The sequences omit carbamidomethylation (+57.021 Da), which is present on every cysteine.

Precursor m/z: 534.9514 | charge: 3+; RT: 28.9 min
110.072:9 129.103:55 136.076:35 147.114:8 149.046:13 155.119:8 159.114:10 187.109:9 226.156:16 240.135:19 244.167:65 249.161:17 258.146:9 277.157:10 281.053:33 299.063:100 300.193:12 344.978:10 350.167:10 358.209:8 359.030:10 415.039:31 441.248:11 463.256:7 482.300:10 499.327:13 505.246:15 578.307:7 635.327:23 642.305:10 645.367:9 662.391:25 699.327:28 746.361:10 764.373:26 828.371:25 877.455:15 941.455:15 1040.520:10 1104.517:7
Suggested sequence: KASVLYIEGHM[+15.9949]NPK
Certainty: 99%
Mods: oxidation on M11 | Elemental formula: C71H115N19O21S | Monoisotopic mass: 1601.8236 Da | Mass error: +5.5 ppm | Share of listed intensity explained: 66% | Bonds covered: 9 of 13 | Protein match: PWWP domain-containing DNA repair factor 3A (PWWP3A, Q2TAK8) | Location: 438-451
Fragment assignments:
147.114: y1
244.167: y2
358.209: y3
505.246: y4
642.305: y5
699.327: y6
350.167: y6^2
828.371: y7
941.455: y8
1104.517: y9
499.327: b5
662.391: b6
129.103: y1-H2O
226.156: y2-H2O
441.248: y4-CH4SO
578.307: y5-CH4SO
635.327: y6-CH4SO
764.373: y7-CH4SO
877.455: y8-CH4SO
1040.520: y9-CH4SO
482.300: b5-NH3
645.367: b6-NH3
240.135: int. ASV-H2O
258.146: int. ASV
300.193: int. SVL
463.256: int. SVLY
110.072: immonium H
136.076: immonium Y

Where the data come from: The specimen is from Homo sapiens. Proteolysis was carried out with trypsin. Fragmentation technique: HCD.